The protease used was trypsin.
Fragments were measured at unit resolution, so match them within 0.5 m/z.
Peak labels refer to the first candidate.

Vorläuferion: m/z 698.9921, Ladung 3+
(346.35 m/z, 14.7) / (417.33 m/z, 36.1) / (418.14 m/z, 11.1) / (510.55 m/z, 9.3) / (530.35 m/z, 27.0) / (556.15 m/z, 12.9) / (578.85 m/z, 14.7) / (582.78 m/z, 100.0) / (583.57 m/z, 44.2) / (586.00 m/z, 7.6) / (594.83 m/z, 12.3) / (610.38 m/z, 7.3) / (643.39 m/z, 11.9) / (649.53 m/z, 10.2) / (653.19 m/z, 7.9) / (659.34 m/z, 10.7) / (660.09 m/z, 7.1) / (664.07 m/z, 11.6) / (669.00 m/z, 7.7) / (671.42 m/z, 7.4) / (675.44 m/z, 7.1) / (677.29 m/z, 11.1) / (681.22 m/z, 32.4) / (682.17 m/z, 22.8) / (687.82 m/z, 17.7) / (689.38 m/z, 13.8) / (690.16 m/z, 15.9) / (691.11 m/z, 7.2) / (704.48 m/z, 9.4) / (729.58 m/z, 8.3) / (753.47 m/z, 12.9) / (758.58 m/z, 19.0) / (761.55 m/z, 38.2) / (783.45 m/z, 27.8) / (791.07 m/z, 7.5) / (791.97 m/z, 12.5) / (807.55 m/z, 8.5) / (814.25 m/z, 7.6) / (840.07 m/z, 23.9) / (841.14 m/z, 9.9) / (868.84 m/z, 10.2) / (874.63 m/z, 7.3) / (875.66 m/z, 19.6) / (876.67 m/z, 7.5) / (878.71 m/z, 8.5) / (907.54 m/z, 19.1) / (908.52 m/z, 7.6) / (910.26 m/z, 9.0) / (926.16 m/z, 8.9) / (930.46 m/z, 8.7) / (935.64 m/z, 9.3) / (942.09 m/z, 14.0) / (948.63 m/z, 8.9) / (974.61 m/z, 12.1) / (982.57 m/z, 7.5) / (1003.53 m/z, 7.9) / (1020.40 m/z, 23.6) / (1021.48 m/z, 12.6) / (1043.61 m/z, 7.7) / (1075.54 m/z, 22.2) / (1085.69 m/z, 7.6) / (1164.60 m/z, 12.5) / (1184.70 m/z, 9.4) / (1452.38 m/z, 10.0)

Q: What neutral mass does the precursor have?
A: Multiplying (m/z − 1.00728) by 3 gives a neutral mass of 2093.954 Da.

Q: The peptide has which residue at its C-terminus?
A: Lysine, symbol K.

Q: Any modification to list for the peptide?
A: Nope.

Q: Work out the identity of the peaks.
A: y3 at 346.35, y4 at 417.33, y5 at 530.35, y6 at 643.39, y7 at 758.58, y10 at 1075.54, y11++ at 594.83, y13++ at 687.82, y14++ at 761.55, b8 at 907.54, b9 at 1020.40, b14++ at 783.45, b15++ at 840.07, b16++ at 875.66, y11-H2O++ at 586.00, b9-NH3 at 1003.53, y4 isotope at 418.14, b8 isotope at 908.52, b9 isotope at 1021.48

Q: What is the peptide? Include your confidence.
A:
1. ESNGWFDAISDDDILAAQK [confident]

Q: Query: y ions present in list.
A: y3, y4, y5, y6, y7, y10, y11, y13 and y14.

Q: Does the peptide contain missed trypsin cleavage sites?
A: No.